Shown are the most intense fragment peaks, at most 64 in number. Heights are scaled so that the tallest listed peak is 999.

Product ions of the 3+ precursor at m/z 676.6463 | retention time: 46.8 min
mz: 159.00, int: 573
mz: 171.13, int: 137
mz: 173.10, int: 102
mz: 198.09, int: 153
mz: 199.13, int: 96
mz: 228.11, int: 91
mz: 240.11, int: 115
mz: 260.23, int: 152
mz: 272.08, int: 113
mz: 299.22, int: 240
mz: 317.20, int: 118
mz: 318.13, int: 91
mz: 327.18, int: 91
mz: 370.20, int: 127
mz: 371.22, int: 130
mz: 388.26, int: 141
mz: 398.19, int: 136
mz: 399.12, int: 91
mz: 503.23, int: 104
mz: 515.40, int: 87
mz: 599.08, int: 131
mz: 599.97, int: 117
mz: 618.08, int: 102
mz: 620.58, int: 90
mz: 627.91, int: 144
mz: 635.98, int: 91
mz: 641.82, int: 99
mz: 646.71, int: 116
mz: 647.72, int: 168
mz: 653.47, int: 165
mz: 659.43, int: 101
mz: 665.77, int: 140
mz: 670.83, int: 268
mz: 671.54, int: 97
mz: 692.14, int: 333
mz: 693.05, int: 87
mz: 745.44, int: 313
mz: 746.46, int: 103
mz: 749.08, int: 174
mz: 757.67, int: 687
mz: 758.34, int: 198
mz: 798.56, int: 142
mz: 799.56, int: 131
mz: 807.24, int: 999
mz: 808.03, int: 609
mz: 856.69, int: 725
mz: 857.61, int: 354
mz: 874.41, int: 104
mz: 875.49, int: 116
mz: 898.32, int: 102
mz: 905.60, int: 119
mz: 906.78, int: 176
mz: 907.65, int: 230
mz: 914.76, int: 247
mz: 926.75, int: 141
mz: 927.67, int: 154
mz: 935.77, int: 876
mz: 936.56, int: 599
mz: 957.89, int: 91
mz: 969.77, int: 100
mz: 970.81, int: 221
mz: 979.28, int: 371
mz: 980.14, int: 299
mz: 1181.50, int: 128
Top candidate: ASGTVVMWNWENQDQLK plus a sodium ion in place of a proton (+21.982 Da), site not determined - probable
Source protein: Extracellular solute-binding protein family 1 (Ccel_2112, B8I424)
Fragment matches: 260.23 (y2), 388.26 (y3), 503.23 (y4), 745.44 (y6), 599.08 (y9++), 692.14 (y10++), 757.67 (y11++), 807.24 (y12++), 856.69 (y13++), 935.77 (y15++), 979.28 (y16++), 317.20 (b4), 515.40 (b6), 370.20 (y3-H2O), 371.22 (y3-NH3), 198.09 (b3-H2O), 299.22 (b4-H2O), 398.19 (b5-H2O), 670.83 (parent-H2O+++), 746.46 (y6 isotope)

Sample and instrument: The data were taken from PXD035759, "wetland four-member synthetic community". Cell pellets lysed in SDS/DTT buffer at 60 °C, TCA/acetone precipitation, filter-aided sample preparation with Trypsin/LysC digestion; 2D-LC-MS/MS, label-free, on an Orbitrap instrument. Sample details: organism: Ruminiclostridium cellulolyticum + Desulfovibrio vulgaris + Methanospirillum hungatei + Methanosaeta concilii; strain: H10 + Hildenborough + JF-1 + GP6; material: cells (quad-culture cell pellet); medium: modified VM medium with 10 g/L cellulose. The peptides come from proteins digested with trypsin. The measurements used LTQ Orbitrap Elite as the mass spectrometer and HCD for fragmentation. Low-resolution MS/MS; allow 0.5 m/z on fragment masses.